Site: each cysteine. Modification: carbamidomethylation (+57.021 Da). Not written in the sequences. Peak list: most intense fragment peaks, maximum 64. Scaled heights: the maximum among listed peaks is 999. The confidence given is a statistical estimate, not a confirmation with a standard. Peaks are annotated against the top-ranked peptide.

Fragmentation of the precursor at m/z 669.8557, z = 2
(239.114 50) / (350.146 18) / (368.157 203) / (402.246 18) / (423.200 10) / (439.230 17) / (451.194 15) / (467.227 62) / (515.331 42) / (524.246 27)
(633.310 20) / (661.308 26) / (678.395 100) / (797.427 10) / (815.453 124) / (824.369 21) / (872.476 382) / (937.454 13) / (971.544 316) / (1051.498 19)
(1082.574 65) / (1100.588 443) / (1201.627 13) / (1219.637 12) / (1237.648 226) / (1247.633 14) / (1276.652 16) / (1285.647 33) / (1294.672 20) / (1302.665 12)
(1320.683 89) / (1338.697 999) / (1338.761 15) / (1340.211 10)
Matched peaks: y3 402.246, y4 515.331, y5 678.395, y6 815.453, y7 872.476, y8 971.544, y9 1100.588, y10 1237.648, b2 239.114, b3 368.157, b4 467.227, b5 524.246, b6 661.308, b7 824.369, b8 937.454, b9 1051.498, y9-H2O 1082.574, y10-H2O 1219.637, b3-H2O 350.146, a4 439.230, a6 633.310, p 1338.697, internal HEVG 423.200
Interpretation: THEVGHYLNLR (prob. 0.99)
Mods: none
Calculated monoisotopic mass: 1337.6840 Da
Bonds covered: 9 of 10

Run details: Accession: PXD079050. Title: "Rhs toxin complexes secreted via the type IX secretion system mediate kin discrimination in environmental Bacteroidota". The biological source of the sample is Chryseobacterium nematophagum. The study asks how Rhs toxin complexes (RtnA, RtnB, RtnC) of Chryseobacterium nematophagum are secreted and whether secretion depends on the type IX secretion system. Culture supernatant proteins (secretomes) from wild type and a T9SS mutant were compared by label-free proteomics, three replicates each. Experimental condition: material: culture supernatant (secreted proteins); genotype: wild type; time: overnight culture; extract: TCA precipitation. Protein digestion was performed with trypsin. The peptides were measured on timsTOF HT.